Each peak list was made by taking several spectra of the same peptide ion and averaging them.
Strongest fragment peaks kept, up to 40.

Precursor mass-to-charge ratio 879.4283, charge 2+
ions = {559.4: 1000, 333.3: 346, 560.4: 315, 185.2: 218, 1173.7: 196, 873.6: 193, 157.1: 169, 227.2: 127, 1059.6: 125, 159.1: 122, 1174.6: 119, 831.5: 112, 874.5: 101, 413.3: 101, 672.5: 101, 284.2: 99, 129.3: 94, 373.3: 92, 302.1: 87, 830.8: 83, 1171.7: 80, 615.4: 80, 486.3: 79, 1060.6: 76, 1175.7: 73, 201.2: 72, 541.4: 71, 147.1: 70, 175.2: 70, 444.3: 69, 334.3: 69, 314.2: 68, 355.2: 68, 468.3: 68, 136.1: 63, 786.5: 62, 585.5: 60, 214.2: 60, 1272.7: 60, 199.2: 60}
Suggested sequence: LAEGDVNWSNIPEWK, firm
PTMs: none | Elemental formula: C80H116N20O25 | Share of listed intensity explained: 75% | Bonds covered: 11 of 14 | Stretches of unproven order: L1-A2, G4-D5, P12-E13
Ion assignments: 129.3 (y1-H2O+), 147.1 (y1+), 157.1 (a2+), 159.1 (Imm-W), 185.2 (b2+), 314.2 (b3+), 333.3 (y2+), 444.3 (y3-H2O+), 468.3 (b5-H2O+), 486.3 (b5+), 541.4 (y4-H2O+), 559.4 (y4+), 560.4 (y4+ isotope), 585.5 (b6+), 672.5 (y5+), 786.5 (y6+), 873.6 (y7+), 874.5 (y7+ isotope), 1059.6 (y8+), 1060.6 (y8+ isotope), 1171.7 (a11+), 1173.7 (y9+), 1174.6 (y9+ isotope), 1272.7 (y10+)

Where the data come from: The biological source of the sample is Zea mays. Tandem mass spectra were obtained by HCD. Fragments were measured at unit resolution, so match them within 0.5 m/z.